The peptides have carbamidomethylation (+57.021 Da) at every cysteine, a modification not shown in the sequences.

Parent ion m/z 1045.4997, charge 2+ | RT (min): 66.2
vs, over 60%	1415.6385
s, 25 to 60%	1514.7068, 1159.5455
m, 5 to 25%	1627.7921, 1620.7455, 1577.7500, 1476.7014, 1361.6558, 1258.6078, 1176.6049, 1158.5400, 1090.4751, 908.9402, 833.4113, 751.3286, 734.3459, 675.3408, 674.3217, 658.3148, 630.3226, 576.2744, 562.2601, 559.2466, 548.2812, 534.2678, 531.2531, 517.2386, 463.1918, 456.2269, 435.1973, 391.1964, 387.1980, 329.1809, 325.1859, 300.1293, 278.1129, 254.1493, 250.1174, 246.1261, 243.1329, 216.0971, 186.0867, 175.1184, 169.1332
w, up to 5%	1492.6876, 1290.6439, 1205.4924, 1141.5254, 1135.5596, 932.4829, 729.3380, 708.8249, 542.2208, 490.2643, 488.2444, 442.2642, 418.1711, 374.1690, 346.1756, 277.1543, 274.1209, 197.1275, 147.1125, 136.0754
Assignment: GQNYIVPIDAETDWTPDR
Assignment confidence: almost certain
Modified residues: none
Formula: C92H136N24O32
Calculated monoisotopic mass: 2088.9752 Da
Error: +4.6 ppm
Backbone bonds with an ion: 11 of 17
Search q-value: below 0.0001
Source protein: Mucosa-associated lymphoid tissue lymphoma translocation protein 1-like (LOC116307519, A0A6P8J724)
Residues: 391-408
Precursor neutral mass: 2088.985 Da
Explained peaks:
  175.1184 y1
  387.1980 y3
  488.2444 y4
  674.3217 y5
  1090.4751 y9
  1205.4924 y10
  1415.6385 y12
  1514.7068 y13
  1627.7921 y14
  186.0867 b2
  300.1293 b3
  463.1918 b4
  576.2744 b5
  675.3408 b6
  559.2466 b5-NH3
  658.3148 b6-NH3
  435.1973 a4
  548.2812 a5
  169.1332 internal VP-CO
  197.1275 internal VP
  250.1174 internal NY-CO
  277.1543 internal YI
  278.1129 internal NY
  391.1964 internal NYI
  490.2643 internal NYIV
  136.0754 imm(Y)

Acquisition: Species: Actinia fragacea. Sample details: material: nematocysts; extract: SDT buffer protein extract, trypsin digest. Peptides were generated by digestion with trypsin. For these measurements the instrument was Q Exactive HF.